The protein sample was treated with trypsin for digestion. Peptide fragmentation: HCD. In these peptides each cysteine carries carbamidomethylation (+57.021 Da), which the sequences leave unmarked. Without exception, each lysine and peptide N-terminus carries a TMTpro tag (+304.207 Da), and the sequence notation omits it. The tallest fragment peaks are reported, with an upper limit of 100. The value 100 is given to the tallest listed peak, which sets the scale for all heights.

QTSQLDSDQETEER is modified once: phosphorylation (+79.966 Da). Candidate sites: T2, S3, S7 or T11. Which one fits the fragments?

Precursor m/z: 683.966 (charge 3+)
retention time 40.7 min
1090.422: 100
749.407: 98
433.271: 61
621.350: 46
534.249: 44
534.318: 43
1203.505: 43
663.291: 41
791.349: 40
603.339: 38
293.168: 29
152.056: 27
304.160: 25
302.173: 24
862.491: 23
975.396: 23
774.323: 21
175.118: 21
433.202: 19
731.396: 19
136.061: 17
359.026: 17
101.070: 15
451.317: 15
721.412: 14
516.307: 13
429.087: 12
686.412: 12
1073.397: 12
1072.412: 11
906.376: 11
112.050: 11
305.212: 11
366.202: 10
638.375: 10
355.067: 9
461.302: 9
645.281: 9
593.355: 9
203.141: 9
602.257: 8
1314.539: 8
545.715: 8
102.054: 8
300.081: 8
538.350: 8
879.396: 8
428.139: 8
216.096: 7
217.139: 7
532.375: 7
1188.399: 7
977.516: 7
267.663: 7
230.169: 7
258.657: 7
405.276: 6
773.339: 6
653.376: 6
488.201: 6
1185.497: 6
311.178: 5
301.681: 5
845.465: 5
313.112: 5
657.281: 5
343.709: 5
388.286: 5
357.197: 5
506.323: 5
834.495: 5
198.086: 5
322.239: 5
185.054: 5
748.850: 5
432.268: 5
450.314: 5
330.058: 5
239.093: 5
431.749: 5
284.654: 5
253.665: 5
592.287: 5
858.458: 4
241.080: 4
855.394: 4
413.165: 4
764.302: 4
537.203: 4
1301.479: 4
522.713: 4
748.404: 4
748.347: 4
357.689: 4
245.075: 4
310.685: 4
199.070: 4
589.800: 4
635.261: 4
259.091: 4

The modification is placed on S7, which gives QTSQLDS(+79.97)DQETEER. The assignment to S7 agrees with b3 at 621.350, b4 at 749.407 and b5 at 862.491, while the assignment to S3 does not. y4 at 534.249, y5 at 663.291 and y6 at 791.349: consistent with S7, not with T11. Checked against b2 at 534.318, b3 at 621.350 and b4 at 749.407: S7 fits, no fit for T2.

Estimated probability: 0.99
Peak annotations:
- 175.118: y1
- 304.160: y2
- 433.202: y3
- 534.249: y4
- 663.291: y5
- 791.349: y6
- 906.376: y7
- 1188.399: y9
- 1301.479: y10
- 433.271: b1
- 534.318: b2
- 621.350: b3
- 749.407: b4
- 862.491: b5
- 977.516: b6
- 645.281: y5-H2O
- 773.339: y6-H2O
- 774.323: y6-NH3
- 975.396: y8-H3PO4
- 488.201: y8-H3PO4²⁺
- 1090.422: y9-H3PO4
- 545.715: y9-H3PO4²⁺
- 1203.505: y10-H3PO4
- 602.257: y10-H3PO4²⁺
- 516.307: b2-H2O
- 603.339: b3-H2O
- 731.396: b4-H2O
- 845.465: b5-NH3
- 405.276: a1
- 506.323: a2
- 593.355: a3
- 721.412: a4
- 834.495: a5
- 198.086: internal SQ-H2O
- 216.096: internal SQ
- 241.080: internal EE-H2O
- 259.091: internal EE
- 101.070: imm. Q
- 102.054: imm. E
- 305.212: tag ion